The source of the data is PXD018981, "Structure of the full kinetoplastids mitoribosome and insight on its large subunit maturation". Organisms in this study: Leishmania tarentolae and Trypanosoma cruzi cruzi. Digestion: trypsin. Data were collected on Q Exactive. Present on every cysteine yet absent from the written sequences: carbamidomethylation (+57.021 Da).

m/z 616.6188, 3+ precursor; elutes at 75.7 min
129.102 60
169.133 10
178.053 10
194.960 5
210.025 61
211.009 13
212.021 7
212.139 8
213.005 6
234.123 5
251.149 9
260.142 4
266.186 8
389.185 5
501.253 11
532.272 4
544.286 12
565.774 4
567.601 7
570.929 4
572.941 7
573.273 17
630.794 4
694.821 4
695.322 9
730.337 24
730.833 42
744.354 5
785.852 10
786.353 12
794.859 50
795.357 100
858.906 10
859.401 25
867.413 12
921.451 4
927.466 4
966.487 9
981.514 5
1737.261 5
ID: MKEAEEETRYMQFR (99%)
PTMs: none | Calculated mass: 1846.8342 Da | Precursor error: +0.2 ppm | Matched intensity: 31% | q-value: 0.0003 | Precursor neutral mass: 1846.835 Da | Stretches of unproven order: T8-R9, Y10-R14
Ions assigned: [(794.859, "y12++"), (730.833, "y11++ 13C"), (730.337, "y11++"), (786.353, "y12-NH3++"), (501.253, "y7++"), (858.906, "y13++"), (785.852, "y12-H2O++"), (572.941, "y13+++"), (744.354, "y5"), (389.185, "b3"), (565.774, "y8++"), (260.142, "b2"), (694.821, "y10++")]